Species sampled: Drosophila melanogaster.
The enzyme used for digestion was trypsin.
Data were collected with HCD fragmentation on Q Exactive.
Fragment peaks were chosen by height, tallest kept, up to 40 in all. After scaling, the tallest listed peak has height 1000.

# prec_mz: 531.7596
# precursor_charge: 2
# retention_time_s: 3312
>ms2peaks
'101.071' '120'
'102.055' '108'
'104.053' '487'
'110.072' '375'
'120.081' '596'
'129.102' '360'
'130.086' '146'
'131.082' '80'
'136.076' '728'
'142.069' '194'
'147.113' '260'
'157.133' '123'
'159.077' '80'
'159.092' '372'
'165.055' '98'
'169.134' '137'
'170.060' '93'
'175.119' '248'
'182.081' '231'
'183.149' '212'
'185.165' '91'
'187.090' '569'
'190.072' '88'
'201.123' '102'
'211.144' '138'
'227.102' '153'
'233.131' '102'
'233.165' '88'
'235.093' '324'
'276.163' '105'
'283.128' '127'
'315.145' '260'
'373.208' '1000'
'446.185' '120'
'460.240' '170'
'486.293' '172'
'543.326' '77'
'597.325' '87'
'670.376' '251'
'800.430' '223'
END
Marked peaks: y1+ 147.113 | y3+ 373.208 | y4+ 486.293 | y6+ 800.430 | y1-H2O+ 129.102 | y1-NH3+ 130.086 | y5-NH3+ 597.325 | a2+ 235.093 | internal MWQ 446.185 | imm(Q) 101.071 | imm(E) 102.055 | imm(M) 104.053 | imm(W) 159.092
Match: MMWQIPEK
How sure: 98%
PTMs: none
Mass error: +0.8 ppm
Explained intensity: 41%
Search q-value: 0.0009
Order not shown by the fragments: W3-Q4, P6-E7